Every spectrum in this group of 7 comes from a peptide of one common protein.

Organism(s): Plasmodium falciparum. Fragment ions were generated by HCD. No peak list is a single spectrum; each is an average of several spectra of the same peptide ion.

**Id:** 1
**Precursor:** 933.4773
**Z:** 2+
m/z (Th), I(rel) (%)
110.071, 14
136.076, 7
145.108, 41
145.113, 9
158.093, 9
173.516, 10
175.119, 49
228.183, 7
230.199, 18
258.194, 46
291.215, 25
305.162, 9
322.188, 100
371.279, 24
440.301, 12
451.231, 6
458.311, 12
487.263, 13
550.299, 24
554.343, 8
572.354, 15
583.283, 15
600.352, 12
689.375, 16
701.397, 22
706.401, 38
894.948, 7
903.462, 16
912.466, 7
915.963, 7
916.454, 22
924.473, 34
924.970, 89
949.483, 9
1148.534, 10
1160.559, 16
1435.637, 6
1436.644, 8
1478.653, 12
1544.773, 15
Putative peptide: [iTRAQ4plex]-LISNESEQDRVEFR
Reliability: 0.99
Peak identities:
* 175.119 = y1 +R
* 322.188 = y2 +F
* 451.231 = y3 +E
* 550.299 = y4 +V
* 706.401 = y5 +R
* 949.483 = y7 +QD
* 583.283 = y9++ +SE
* 258.194 = b1 +[iTRAQ4plex]-L
* 371.279 = b2 +I
* 458.311 = b3 +S
* 572.354 = b4 +N
* 701.397 = b5 +E
* 1160.559 = b9
* 1544.773 = b12 +RVE
* 158.093 = y1-NH3
* 305.162 = y2-NH3
* 689.375 = y5-NH3
* 1148.534 = y9-NH3
* 1478.653 = y12-NH3
* 440.301 = b3-H2O
* 554.343 = b4-H2O
* 230.199 = a1
* 924.473 = precursor-H2O++
* 924.970 = precursor-NH3++
* 145.108 = tag ion

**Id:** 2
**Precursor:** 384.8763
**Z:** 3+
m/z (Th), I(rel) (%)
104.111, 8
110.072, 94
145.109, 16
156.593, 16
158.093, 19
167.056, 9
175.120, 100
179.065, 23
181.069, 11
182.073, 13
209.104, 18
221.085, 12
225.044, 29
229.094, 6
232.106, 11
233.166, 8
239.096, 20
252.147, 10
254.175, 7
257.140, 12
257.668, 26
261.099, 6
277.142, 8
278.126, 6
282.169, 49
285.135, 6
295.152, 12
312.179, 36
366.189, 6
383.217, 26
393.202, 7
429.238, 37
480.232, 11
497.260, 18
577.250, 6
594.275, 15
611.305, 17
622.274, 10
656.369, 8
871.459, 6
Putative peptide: [iTRAQ4plex]-HFINNAHR
Reliability: 0.99
Peak identities:
* 175.120 = y1 +R
* 312.179 = y2 +H
* 156.593 = y2++
* 383.217 = y3 +A
* 497.260 = y4 +N
* 611.305 = y5 +N
* 871.459 = y7 +FI
* 282.169 = b1 +[iTRAQ4plex]-H
* 429.238 = b2 +F
* 656.369 = b4 +IN
* 158.093 = y1-NH3
* 295.152 = y2-NH3
* 366.189 = y3-NH3
* 480.232 = y4-NH3
* 594.275 = y5-NH3
* 254.175 = a1
* 209.104 = int AH
* 229.094 = int NN
* 110.072 = imm. H
* 145.109 = tag ion

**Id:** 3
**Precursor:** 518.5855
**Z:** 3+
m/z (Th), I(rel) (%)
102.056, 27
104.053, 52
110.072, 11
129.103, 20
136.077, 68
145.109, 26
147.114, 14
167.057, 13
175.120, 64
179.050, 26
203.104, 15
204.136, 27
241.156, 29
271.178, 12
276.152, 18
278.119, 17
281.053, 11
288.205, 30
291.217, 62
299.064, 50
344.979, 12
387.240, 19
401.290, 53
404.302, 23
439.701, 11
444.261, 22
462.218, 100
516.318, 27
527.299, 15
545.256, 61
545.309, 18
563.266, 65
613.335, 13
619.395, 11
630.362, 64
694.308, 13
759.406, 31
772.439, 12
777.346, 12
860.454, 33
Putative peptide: [iTRAQ4plex]-MADTMTENDLLR
Reliability: 0.99
Peak identities:
* 175.120 = y1 +R
* 288.205 = y2 +L
* 401.290 = y3 +L
* 516.318 = y4 +D
* 630.362 = y5 +N
* 759.406 = y6 +E
* 860.454 = y7 +T
* 276.152 = b1 +[iTRAQ4plex]-M
* 462.218 = b3 +AD
* 563.266 = b4 +T
* 694.308 = b5 +M
* 271.178 = y2-NH3
* 613.335 = y5-NH3
* 545.256 = b4-H2O
* 777.346 = b6-H2O
* 102.056 = imm. E
* 104.053 = imm. M
* 145.109 = tag ion

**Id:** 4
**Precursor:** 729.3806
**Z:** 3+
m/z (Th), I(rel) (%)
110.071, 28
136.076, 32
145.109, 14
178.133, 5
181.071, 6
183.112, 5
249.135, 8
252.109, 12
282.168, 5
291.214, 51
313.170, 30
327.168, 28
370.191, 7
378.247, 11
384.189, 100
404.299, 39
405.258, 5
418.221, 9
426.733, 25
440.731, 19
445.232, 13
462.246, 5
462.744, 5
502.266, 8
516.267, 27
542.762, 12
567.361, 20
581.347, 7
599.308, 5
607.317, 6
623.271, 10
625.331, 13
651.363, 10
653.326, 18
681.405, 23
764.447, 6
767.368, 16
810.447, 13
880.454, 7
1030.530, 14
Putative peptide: [iTRAQ4plex]-HYAHNIIYGYENYLK[iTRAQ4plex]
Reliability: 0.99
Peak identities:
* 291.214 = y1 +K[iTRAQ4plex]
* 404.299 = y2 +L
* 567.361 = y3 +Y
* 681.405 = y4 +N
* 810.447 = y5 +E
* 1030.530 = y7 +GY
* 282.168 = b1 +[iTRAQ4plex]-H
* 445.232 = b2 +Y
* 516.267 = b3 +A
* 653.326 = b4 +H
* 327.168 = b4++
* 767.368 = b5 +N
* 384.189 = b5++
* 880.454 = b6 +I
* 440.731 = b6++
* 607.317 = b9++ +IYG
* 625.331 = a4
* 252.109 = int HN
* 110.071 = imm. H
* 136.076 = imm. Y
* 145.109 = tag ion

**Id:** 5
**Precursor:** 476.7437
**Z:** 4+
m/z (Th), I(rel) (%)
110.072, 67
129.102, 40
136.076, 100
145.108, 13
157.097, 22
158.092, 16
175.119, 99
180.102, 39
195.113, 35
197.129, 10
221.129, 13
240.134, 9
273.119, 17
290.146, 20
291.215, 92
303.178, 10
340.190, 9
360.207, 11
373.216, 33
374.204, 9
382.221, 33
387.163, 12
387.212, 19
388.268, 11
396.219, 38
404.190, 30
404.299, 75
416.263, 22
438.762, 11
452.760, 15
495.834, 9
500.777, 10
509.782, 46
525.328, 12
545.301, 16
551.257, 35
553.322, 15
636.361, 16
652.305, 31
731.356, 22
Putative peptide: [iTRAQ4plex]-GTLHTHLNAYTFNDR
Reliability: 0.99
Peak identities:
* 175.119 = y1 +R
* 290.146 = y2 +D
* 404.190 = y3 +N
* 551.257 = y4 +F
* 652.305 = y5 +T
* 303.178 = b2 +[iTRAQ4plex]-GT
* 416.263 = b3 +L
* 553.322 = b4 +H
* 396.219 = b6++ +TH
* 452.760 = b7++ +L
* 509.782 = b8++ +N
* 340.190 = b8+++
* 545.301 = b9++ +A
* 158.092 = y1-NH3
* 273.119 = y2-NH3
* 387.163 = y3-NH3
* 636.361 = b5-H2O
* 387.212 = b6-H2O++
* 500.777 = b8-H2O++
* 388.268 = a3
* 525.328 = a4
* 110.072 = imm. H
* 136.076 = imm. Y
* 145.108 = tag ion

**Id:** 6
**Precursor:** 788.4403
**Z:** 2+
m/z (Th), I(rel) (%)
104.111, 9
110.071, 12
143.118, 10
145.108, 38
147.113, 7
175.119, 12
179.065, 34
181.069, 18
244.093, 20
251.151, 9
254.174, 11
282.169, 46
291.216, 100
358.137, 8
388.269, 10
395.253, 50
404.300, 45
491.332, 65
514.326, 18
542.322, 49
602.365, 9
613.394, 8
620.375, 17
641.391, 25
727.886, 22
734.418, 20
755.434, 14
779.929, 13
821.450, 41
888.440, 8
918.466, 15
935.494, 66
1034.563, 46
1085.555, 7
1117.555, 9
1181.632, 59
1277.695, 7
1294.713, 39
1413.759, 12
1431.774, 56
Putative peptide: [iTRAQ4plex]-HLFVNSNESLK[iTRAQ4plex]
Reliability: 0.99
Peak identities:
* 291.216 = y1 +K[iTRAQ4plex]
* 404.300 = y2 +L
* 491.332 = y3 +S
* 620.375 = y4 +E
* 734.418 = y5 +N
* 821.450 = y6 +S
* 935.494 = y7 +N
* 1034.563 = y8 +V
* 1181.632 = y9 +F
* 1294.713 = y10 +L
* 282.169 = b1 +[iTRAQ4plex]-H
* 395.253 = b2 +L
* 542.322 = b3 +F
* 641.391 = b4 +V
* 755.434 = b5 +N
* 1085.555 = b8 +SNE
* 602.365 = y4-H2O
* 918.466 = y7-NH3
* 1277.695 = y10-NH3
* 254.174 = a1
* 514.326 = a3
* 613.394 = a4
* 779.929 = precursor-NH3++
* 244.093 = int NE
* 110.071 = imm. H
* 145.108 = tag ion

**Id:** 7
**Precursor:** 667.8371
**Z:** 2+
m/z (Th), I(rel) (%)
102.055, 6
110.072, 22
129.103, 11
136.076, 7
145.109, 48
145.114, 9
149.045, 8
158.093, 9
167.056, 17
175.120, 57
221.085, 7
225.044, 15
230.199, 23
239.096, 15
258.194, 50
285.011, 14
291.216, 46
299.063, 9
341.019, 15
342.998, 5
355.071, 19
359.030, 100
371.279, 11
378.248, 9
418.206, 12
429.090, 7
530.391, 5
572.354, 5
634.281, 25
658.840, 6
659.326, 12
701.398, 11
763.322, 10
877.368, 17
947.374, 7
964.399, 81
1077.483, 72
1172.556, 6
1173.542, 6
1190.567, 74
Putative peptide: [iTRAQ4plex]-LISNESEQDR
Reliability: 0.99
Peak identities:
* 175.120 = y1 +R
* 418.206 = y3 +QD
* 634.281 = y5 +SE
* 763.322 = y6 +E
* 877.368 = y7 +N
* 964.399 = y8 +S
* 1077.483 = y9 +I
* 258.194 = b1 +[iTRAQ4plex]-L
* 371.279 = b2 +I
* 572.354 = b4 +SN
* 701.398 = b5 +E
* 158.093 = y1-NH3
* 947.374 = y8-NH3
* 230.199 = a1
* 658.840 = precursor-H2O++
* 659.326 = precursor-NH3++
* 102.055 = imm. E
* 145.109 = tag ion

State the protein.
Falcilysin (FLN, Q76NL8).

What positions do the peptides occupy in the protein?
GTLHTHLNAYTFNDR (154-168), HFINNAHR (572-579), HYAHNIIYGYENYLK (883-897), HLFVNSNESLK (942-952), MADTMTENDLLR (1088-1099), LISNESEQDR (1125-1134), LISNESEQDRVEFR (1125-1138).

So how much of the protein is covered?
6% of the sequence (75 out of 1193 residues).